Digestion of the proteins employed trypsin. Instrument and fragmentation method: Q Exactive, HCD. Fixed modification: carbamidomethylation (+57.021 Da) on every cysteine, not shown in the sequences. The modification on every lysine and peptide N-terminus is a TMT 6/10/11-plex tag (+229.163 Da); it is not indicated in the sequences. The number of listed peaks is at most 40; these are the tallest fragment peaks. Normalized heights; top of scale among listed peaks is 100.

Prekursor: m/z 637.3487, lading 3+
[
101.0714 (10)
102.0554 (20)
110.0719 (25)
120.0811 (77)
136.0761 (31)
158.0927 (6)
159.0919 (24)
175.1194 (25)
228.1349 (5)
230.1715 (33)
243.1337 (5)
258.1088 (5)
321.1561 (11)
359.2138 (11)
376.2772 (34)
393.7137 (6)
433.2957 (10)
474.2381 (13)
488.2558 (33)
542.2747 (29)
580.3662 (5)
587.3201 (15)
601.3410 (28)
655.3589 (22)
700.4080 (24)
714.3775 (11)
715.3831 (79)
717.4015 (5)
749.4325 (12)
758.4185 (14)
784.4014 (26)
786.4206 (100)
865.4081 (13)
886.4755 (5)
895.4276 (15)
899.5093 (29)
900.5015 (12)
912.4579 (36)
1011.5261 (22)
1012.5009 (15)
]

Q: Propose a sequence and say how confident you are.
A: EEINALVQELGFYR (firm, 99%)

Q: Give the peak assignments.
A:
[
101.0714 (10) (imm(Q))
102.0554 (20) (imm(E))
110.0719 (25) (?)
120.0811 (77) (imm(F))
136.0761 (31) (imm(Y))
158.0927 (6) (y1-NH3)
159.0919 (24) (?)
175.1194 (25) (y1)
228.1349 (5) (internal IN)
230.1715 (33) (intact tag)
243.1337 (5) (internal EI)
258.1088 (5) (internal QE)
321.1561 (11) (y2-NH3)
359.2138 (11) (b1)
376.2772 (34) (?)
393.7137 (6) (?)
433.2957 (10) (?)
474.2381 (13) (?)
488.2558 (33) (b2)
542.2747 (29) (y4)
580.3662 (5) (?)
587.3201 (15) (?)
601.3410 (28) (b3)
655.3589 (22) (y5)
700.4080 (24) (?)
714.3775 (11) (?)
715.3831 (79) (b4)
717.4015 (5) (?)
749.4325 (12) (?)
758.4185 (14) (?)
784.4014 (26) (y6)
786.4206 (100) (b5)
865.4081 (13) (?)
886.4755 (5) (?)
895.4276 (15) (y7-NH3)
899.5093 (29) (b6)
900.5015 (12) (?)
912.4579 (36) (y7)
1011.5261 (22) (y8)
1012.5009 (15) (?)
]

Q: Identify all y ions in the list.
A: y1, y4, y5, y6, y7 and y8.